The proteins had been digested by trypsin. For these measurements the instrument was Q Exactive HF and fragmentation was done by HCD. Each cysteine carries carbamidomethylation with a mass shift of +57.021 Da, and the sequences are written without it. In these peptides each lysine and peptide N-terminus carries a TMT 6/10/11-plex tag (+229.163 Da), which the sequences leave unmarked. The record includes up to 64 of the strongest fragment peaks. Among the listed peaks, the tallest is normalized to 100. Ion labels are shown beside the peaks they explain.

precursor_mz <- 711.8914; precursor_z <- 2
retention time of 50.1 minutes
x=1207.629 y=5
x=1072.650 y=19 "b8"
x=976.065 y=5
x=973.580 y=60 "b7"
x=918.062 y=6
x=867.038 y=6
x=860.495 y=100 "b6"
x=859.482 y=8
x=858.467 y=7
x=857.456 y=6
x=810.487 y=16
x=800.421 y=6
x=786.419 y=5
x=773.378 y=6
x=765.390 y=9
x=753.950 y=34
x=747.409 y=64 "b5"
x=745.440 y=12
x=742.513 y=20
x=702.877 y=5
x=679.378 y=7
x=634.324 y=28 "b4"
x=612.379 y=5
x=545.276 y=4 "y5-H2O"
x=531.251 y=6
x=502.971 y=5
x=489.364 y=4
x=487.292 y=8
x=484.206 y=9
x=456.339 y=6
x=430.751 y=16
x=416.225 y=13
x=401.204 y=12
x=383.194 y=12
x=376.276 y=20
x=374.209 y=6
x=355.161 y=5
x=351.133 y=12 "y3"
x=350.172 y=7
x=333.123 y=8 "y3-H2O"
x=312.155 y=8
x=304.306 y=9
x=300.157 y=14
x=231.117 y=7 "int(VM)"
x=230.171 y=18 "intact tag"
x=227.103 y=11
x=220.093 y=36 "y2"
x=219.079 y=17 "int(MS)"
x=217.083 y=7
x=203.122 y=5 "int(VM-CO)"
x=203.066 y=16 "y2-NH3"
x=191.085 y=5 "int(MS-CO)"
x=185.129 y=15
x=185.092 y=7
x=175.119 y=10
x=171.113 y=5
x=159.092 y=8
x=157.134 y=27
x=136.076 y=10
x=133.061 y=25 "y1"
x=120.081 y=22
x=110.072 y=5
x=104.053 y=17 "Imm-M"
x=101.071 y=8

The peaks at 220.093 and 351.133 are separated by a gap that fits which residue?
That is a gap of 131.040, so it matches methionine (M) (residue mass 131.040).

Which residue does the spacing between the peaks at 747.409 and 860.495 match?
The residue mass of leucine or isoleucine (L/I) is 113.084, which matches the gap of 113.086.

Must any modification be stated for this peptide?
No reportable modification.

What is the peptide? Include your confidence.
TTSDLLLVMSN (99%)

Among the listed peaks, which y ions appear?
y1, y2 and y3.

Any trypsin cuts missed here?
Missed sites: 0.

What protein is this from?
UTP--glucose-1-phosphate uridylyltransferase (Ugp2, A0A9K3Y8H8), residues 397 to 407.

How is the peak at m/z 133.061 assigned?
The ion y1 accounts for m/z 133.061: the last residue (N), charge 1+.